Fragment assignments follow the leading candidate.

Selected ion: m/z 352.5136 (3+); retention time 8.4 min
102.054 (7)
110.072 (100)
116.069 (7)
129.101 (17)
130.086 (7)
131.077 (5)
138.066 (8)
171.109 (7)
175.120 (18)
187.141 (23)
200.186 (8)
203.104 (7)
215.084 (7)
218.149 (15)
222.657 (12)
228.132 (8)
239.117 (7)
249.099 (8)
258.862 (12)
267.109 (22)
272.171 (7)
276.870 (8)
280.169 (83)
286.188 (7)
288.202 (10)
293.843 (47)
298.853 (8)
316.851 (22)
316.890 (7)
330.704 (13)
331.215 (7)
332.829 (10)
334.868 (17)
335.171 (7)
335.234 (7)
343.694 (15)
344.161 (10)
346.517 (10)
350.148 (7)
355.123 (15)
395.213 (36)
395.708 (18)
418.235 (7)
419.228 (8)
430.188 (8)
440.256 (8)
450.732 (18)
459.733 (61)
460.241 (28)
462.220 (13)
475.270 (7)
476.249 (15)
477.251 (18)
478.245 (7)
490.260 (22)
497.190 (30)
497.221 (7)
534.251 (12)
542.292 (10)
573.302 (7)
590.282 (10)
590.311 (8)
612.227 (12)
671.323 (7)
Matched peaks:
mz,ion
175.120,y1
288.202,y2
222.657,y3(2+)
280.169,y4(2+)
395.213,y6(2+)
459.733,y7(2+)
267.109,b2
497.190,b4
249.099,b4(2+)
612.227,b5
450.732,y7-H2O(2+)
350.148,b3-H2O
239.117,a2
102.054,imm(E)
110.072,imm(H)
Likeliest peptide: HETEDRLR - almost certain, 99%
Share of listed intensity explained: 43%
Bonds covered: 6 of 7
Measured neutral mass: 1054.519 Da

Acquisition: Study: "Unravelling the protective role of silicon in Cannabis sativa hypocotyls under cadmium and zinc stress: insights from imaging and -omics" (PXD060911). Source species: Cannabis sativa. Experimental condition: material: hypocotyl; treatment: cadmium + silicon. Digestion was done with trypsin. MS2 spectra: CID, acquired on TripleTOF 6600.